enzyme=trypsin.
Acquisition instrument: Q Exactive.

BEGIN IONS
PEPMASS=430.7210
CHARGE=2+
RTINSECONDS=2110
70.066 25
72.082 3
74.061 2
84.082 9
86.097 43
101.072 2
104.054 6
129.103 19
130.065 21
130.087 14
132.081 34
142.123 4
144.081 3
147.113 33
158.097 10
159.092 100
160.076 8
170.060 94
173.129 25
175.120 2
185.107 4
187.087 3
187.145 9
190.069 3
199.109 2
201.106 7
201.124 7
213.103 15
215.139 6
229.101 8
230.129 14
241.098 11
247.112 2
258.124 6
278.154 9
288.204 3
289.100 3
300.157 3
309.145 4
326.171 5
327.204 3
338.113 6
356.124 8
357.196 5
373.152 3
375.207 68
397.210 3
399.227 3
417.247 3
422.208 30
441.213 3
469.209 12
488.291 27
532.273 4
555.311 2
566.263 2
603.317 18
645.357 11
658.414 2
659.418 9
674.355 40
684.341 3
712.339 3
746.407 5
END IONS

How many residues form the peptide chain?
7 residues long.

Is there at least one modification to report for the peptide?
No, none.

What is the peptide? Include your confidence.
WADLPMK
Conf.: 99%
Close rivals: -

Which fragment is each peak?
ion	m/z
imm. P	70.066
imm. K-NH3	84.082
imm. L/I	86.097
imm. M	104.054
y1-H2O	129.103
y1-NH3	130.087
y1	147.113
imm. W	159.092
internal-PM-CO	201.106
internal-PM	229.101
a2	230.129
b2	258.124
y2	278.154
internal-ADL	300.157
internal-DLP	326.171
y3-H2O	357.196
b3	373.152
y3	375.207
internal-ADLP	397.210
precursor-NH3++	422.208
y4	488.291
y5	603.317
y6	674.355
Probable co-eluting peptide: LTLDELR, 2+, precursor 430.25. Ions: y1 175.120, b2 215.139, y2 288.204, y3 417.247, y4 532.273, y5 645.357, y6 746.407